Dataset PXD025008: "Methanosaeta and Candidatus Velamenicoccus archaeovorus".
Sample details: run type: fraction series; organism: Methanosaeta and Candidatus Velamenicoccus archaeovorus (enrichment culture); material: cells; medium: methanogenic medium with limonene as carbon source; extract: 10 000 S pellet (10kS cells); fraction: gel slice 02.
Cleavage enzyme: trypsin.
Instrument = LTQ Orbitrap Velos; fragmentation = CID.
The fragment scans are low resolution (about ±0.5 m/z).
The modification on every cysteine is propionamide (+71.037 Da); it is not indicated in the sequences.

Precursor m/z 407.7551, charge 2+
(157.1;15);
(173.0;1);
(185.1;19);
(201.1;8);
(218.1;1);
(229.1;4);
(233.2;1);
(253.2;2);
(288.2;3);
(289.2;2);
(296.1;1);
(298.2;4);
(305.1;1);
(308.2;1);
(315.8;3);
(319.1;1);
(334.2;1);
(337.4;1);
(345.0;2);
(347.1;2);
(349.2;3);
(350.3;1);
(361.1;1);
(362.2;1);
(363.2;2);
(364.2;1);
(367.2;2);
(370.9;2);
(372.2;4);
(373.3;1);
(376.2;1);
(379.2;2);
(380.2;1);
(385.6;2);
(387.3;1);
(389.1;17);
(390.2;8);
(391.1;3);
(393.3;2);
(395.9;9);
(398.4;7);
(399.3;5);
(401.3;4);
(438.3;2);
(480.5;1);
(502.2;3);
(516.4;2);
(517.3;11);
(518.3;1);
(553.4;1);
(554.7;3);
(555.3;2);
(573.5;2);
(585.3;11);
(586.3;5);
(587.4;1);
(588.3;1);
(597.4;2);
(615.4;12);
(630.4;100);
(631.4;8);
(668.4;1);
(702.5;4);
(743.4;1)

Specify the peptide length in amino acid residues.
The peptide is 8 residues long.

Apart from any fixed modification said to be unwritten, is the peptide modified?
Negative.

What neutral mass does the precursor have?
By the relation M = (m/z − 1.00728) × 2, M is 813.496 Da.

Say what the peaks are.
y5+ 517.3
y6+ 630.4
y6++ 315.8
y7++ 372.2
b2+ 185.1
b3+ 298.2
b6+ 597.4
y2-NH3+ 201.1
a2+ 157.1
y5+ iso1 518.3
y6+ iso1 631.4

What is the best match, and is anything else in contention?
1. ALLDLAAK, near certain, 99%

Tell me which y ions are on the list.
y5, y6 and y7.

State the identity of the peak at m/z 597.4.
The m/z 597.4 peak is b6+, meaning the first 6 residues (ALLDLA), charge 1+.

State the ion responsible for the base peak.
m/z 630.4, ion y6+, the last 6 residues (LDLAAK), charge 1+.

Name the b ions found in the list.
b2, b3 and b6.